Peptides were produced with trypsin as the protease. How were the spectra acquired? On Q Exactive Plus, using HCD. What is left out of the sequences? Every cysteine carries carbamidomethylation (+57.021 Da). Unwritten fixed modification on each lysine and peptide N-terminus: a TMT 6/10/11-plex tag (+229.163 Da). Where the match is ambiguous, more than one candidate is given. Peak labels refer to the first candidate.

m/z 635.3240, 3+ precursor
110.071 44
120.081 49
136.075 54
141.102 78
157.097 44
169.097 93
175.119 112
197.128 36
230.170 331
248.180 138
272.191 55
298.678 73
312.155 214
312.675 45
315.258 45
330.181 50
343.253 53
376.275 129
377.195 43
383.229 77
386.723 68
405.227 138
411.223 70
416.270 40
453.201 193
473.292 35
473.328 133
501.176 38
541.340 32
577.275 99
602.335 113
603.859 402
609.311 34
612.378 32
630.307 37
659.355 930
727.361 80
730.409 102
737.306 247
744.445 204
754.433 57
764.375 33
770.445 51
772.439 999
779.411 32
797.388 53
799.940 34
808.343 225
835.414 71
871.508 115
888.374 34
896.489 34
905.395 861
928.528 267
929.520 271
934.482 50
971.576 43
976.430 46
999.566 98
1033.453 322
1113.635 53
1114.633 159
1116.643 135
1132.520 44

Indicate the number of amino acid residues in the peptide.
It contains 17 residues.

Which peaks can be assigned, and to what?
141.102 -> internal AP-CO | 157.097 -> internal VG | 169.097 -> internal AP | 175.119 -> y1 | 230.170 -> intact tag | 405.227 -> y3 | 416.270 -> b2 | 453.201 -> y8(2+) | 473.292 -> b3 | 501.176 -> internal PACGD | 577.275 -> y5 | 602.335 -> b4 | 659.355 -> b5 | 737.306 -> y6 | 744.445 -> a6 | 754.433 -> b6-H2O | 772.439 -> b6 | 808.343 -> y7 | 871.508 -> b7 | 888.374 -> y8-NH3 | 905.395 -> y8 | 928.528 -> b8 | 971.576 -> a9 | 976.430 -> y9 | 999.566 -> b9 | 1033.453 -> y10 | 1132.520 -> y11

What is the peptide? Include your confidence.
- SVGEGLVGAPACGDVMR (0.99)

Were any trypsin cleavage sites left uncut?
No missed cleavages.

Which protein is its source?
Iron-sulfur cluster assembly protein (CTHT_0047420, G0S9W5, Chaetomium thermophilum), residues 64 to 80.

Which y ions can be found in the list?
y1, y3, y5, y6, y7, y8, y9, y10 and y11.

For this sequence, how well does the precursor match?
Theory gives m/z 635.3238; the error is then +0.4 ppm.